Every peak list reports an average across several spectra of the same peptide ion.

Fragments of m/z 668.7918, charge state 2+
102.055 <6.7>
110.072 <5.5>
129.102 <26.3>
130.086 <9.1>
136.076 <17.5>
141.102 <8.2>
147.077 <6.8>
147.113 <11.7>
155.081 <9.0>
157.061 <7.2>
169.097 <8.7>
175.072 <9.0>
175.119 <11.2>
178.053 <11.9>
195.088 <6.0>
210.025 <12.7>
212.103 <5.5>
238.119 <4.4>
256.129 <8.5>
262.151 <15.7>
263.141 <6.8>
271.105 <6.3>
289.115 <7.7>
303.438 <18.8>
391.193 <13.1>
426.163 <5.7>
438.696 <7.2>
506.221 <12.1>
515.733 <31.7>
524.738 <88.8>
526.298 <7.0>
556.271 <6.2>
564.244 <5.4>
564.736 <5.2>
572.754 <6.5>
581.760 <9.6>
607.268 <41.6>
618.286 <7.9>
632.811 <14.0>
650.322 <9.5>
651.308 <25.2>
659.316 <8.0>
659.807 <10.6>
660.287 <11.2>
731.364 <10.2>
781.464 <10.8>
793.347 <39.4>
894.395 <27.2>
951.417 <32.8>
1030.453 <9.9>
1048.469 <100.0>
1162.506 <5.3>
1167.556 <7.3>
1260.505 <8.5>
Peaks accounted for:
102.055 immonium E
147.077 a(2)
155.081 internal-PG
157.061 b(2)-H2O
175.072 b(2)
175.119 y(1)
212.103 internal-NP
238.119 internal-PGT-H2O
256.129 internal-PGT
262.151 y(2)
271.105 b(3)-H2O
289.115 b(3)
391.193 y(3)
426.163 b(5)-NH3
438.696 y(7)-H2O++
506.221 y(4)
515.733 y(9)-H2O++
524.738 y(9)++
572.754 y(10)-H2O++
581.760 y(10)++
607.268 y(5)
793.347 y(6)
894.395 y(7)
951.417 y(8)
1030.453 y(9)-H2O
1048.469 y(9)
Possible sequences: {"SSNPGTWTDESR": "99%"}
PTMs: none
Monoisotopic mass: 1335.5691 Da
Order not fixed by the main ion series: none

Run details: The sample material stems from Escherichia coli. Fragmentation | HCD.